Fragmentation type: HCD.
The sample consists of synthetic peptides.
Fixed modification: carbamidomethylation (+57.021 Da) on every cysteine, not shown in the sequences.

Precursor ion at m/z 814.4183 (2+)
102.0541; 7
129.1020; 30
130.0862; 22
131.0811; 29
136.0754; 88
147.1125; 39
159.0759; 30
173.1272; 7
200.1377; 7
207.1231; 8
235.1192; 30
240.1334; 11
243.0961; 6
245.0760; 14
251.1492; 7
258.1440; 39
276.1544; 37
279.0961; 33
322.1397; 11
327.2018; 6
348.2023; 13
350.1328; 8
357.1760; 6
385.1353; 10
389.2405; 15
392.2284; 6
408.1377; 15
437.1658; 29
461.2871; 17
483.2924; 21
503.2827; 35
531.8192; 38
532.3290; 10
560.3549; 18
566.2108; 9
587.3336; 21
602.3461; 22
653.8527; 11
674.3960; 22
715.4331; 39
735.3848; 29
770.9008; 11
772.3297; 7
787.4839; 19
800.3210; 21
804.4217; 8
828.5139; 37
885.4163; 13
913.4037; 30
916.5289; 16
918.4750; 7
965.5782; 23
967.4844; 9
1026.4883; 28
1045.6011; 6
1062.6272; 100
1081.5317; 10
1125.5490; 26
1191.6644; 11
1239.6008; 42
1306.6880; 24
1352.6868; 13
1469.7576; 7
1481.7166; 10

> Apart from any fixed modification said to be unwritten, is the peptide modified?
No, none to report.

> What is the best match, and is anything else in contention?
SAYDEPHLLVNIEK (0.99)

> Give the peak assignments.
102.05 (imm E), 129.10 (y1-18), 130.09 (y1-17), 131.08 (a2), 136.08 (imm Y), 147.11 (y1), 159.08 (b2), 207.12 (PH-28 internal), 235.12 (PH internal), 245.08 (DE internal), 251.15 (HL internal), 258.14 (y2-18), 276.15 (y2), 279.10 (YD internal), 322.14 (b3), 327.20 (LVN internal), 348.20 (PHL internal), 350.13 (AYD internal), 357.18 (NIE internal), 389.24 (y3), 408.14 (YDE internal), 437.17 (b4), 461.29 (PHLL internal), 483.29 (y8^2+), 503.28 (y4), 531.82 (y9^2+), 560.35 (PHLLV internal), 566.21 (b5), 587.33 (y10-18^2+), 602.35 (y5), 653.85 (y11^2+), 674.40 (PHLLVN internal), 715.43 (y6), 735.38 (y12^2+), 770.90 (y13^2+), 772.33 (a7), 800.32 (b7), 828.51 (y7), 913.40 (b8), 965.58 (y8), 1026.49 (b9), 1045.60 (y9-17), 1062.63 (y9), 1125.55 (b10), 1191.66 (y10), 1239.60 (b11), 1306.69 (y11), 1352.69 (b12), 1469.76 (y12), 1481.72 (b13)

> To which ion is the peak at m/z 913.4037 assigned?
The peak at m/z 913.4037 is the ion b8, which here means the first 8 residues (SAYDEPHL), charge 1+.

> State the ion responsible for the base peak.
m/z 1062.6272 = y9; the last 9 residues (PHLLVNIEK), charge 1+.

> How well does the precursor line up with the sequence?
The calculated m/z equals 814.4199; accordingly, the error equals -2.0 ppm.

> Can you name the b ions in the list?
b2, b3, b4, b5, b7, b8, b9, b10, b11, b12 and b13.